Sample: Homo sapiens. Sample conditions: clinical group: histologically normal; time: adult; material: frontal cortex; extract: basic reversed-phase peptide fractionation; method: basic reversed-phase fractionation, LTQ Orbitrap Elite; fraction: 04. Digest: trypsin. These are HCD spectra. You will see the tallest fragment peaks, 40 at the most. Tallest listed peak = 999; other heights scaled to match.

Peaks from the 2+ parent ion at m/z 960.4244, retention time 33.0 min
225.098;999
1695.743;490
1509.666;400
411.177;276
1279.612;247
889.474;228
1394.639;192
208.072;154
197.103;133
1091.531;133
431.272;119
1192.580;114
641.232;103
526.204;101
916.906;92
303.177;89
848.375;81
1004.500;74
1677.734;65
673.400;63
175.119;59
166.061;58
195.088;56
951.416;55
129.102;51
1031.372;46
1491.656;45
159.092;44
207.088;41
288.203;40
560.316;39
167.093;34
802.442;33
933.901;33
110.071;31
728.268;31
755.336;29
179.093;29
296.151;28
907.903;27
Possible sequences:
1. SHWDDSTSDSELEKGAR	99%
Mods: none; Formula: C78H118N24O33; Calculated mass: 1918.8293 Da; Cleavages seen: 15 of 16; Order not fixed by the main ion series: G15-A16
Annotated peaks: Imm-H (110.071) | Imm-W (159.092) | y(1) (175.119) | a(2) (197.103) | b(2)-18 (207.088) | b(2) (225.098) | y(3) (303.177) | b(3) (411.177) | y(4) (431.272) | b(4) (526.204) | y(5) (560.316) | b(5) (641.232) | y(6) (673.400) | b(6) (728.268) | y(14)^2 (755.336) | y(7) (802.442) | y(15)^2 (848.375) | y(8) (889.474) | y(16)-18^2 (907.903) | y(16)^2 (916.906) | prec-18^2 (951.416) | y(9) (1004.500) | b(9) (1031.372) | y(10) (1091.531) | y(11) (1192.580) | y(12) (1279.612) | y(13) (1394.639) | y(14)-18 (1491.656) | y(14) (1509.666) | y(15)-18 (1677.734) | y(15) (1695.743)